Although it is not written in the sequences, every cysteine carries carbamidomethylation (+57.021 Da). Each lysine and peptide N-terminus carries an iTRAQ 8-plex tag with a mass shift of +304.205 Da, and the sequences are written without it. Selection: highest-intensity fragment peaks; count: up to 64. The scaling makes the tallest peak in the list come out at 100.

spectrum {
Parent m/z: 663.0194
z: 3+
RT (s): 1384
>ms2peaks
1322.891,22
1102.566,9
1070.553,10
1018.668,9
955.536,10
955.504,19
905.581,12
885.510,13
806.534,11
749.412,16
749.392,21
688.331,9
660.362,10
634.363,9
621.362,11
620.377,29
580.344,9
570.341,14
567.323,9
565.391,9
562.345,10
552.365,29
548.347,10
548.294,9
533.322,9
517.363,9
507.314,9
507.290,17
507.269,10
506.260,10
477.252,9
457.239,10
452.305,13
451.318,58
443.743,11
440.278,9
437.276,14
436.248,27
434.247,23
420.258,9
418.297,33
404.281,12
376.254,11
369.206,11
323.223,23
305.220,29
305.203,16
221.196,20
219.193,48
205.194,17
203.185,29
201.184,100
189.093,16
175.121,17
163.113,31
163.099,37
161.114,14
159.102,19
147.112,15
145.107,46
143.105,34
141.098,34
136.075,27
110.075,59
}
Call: MALEHSEWFTK
Probability: 99%
Modifications: only the fixed ones | Formula: C77[13C]14H139N21[15N]2O24S | Calculated monoisotopic mass: 1986.0494 Da | Cleavages seen: 8 of 10 | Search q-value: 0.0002 | Neutral mass: 1986.036 Da | Residues whose order the peaks leave open: S6-E7, W8-F9
Ions assigned:
434.247  y4-18(2+)
436.248  b1
443.743  b5(2+)
451.318  y1
507.290  b2
552.365  y2
620.377  b3
749.412  b4
885.510  y4
955.504  b6-18
1102.566  b7

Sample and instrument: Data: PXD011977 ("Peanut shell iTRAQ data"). In terms of species, the sample is from Arachis hypogaea. The peptides come from proteins digested with trypsin. Analysis was carried out on TripleTOF 5600.